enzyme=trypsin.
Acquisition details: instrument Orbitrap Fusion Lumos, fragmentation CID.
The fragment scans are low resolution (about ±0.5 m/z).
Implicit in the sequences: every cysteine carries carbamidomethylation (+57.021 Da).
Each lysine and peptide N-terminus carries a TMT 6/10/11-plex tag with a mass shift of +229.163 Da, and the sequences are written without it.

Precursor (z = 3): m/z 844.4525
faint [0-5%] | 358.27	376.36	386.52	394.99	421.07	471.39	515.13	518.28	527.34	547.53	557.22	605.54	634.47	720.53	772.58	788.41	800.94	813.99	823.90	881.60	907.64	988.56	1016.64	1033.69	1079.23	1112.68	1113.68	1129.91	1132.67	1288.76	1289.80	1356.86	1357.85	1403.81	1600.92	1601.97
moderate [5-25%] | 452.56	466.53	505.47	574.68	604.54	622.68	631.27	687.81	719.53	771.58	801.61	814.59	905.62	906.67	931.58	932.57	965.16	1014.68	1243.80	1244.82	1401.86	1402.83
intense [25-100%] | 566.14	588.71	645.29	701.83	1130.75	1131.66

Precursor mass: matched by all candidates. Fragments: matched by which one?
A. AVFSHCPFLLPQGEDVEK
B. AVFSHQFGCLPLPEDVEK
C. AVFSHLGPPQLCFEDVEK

AVFSHCPFLLPQGEDVEK, candidate A. Matching the b and y ions to the spectrum gives 26 for A, 9 for B and 10 for C.

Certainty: secure
Peak labels: 376.36: y1 | 466.53: b6^2 | 505.47: y2 | 515.13: b7^2 | 547.53: b3 | 566.14: y8^2 | 588.71: b8^2 | 604.54: y3 | 605.54: y3 isotope | 622.68: y9^2 | 634.47: b4 | 645.29: b9^2 | 701.83: b10^2 | 719.53: y4 | 720.53: y4 isotope | 771.58: b5 | 772.58: b5 isotope | 800.94: y12^2 | 905.62: y6 | 906.67: y6 isotope | 931.58: b6 | 932.57: b6 isotope | 1016.64: y7-NH3 | 1033.69: y7 | 1130.75: y8 | 1131.66: y8 isotope | 1243.80: y9 | 1244.82: y9 isotope | 1288.76: b9 | 1356.86: y10 | 1357.85: y10 isotope | 1401.86: b10 | 1600.92: y12